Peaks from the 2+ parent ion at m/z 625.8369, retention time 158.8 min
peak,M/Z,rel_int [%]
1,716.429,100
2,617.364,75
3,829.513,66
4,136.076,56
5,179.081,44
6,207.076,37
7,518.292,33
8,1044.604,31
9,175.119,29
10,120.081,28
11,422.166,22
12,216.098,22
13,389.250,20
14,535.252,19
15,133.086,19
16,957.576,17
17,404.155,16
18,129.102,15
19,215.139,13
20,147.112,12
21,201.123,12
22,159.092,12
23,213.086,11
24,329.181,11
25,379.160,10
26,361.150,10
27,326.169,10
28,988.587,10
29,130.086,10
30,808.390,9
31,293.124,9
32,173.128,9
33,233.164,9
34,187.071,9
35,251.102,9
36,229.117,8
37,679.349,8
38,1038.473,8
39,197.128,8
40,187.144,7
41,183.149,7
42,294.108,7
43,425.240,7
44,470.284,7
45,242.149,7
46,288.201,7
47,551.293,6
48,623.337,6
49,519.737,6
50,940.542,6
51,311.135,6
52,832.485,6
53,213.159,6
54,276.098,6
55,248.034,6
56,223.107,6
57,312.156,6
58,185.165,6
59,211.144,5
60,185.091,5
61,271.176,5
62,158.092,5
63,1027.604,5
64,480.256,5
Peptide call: [Carbamyl]-YSQLVVETIR [99%]
Modified residues: carbamylation on the N-terminus
Molecular formula: C55H91N15O18
Mass error: -5.9 ppm
Explained intensity: 70%
From protein: Histone H1.10 (H1-10, Q92522)
Location: 48-57
Protein's organism: Homo sapiens
Precursor neutral mass: 1249.659 Da
Residues whose order the peaks leave open: none
Explained peaks: 175.119 -> y1 | 288.201 -> y2 | 389.250 -> y3 | 518.292 -> y4 | 617.364 -> y5 | 716.429 -> y6 | 829.513 -> y7 | 957.576 -> y8 | 1044.604 -> y9 | 207.076 -> b1 | 294.108 -> b2 | 422.166 -> b3 | 535.252 -> b4 | 158.092 -> y1-NH3 | 271.176 -> y2-NH3 | 940.542 -> y8-NH3 | 470.284 -> y8-H2O^2+ | 276.098 -> b2-H2O | 404.155 -> b3-H2O | 179.081 -> a1 | 185.165 -> int(LV-CO) | 187.144 -> int(TI-CO) | 197.128 -> int(TI-H2O) | 201.123 -> int(VE-CO) | 213.159 -> int(LV) | 215.139 -> int(TI) | 216.098 -> int(SQ) | 229.117 -> int(VE) | 242.149 -> int(QL) | 329.181 -> int(SQL) | 136.076 -> imm Y

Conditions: The material is from Homo sapiens. Conditions of this sample: run type: fraction series; strain: HEK293; material: cells; dose: 250 µg peptide; fraction: 02. Digestion: trypsin. Fragmented by HCD.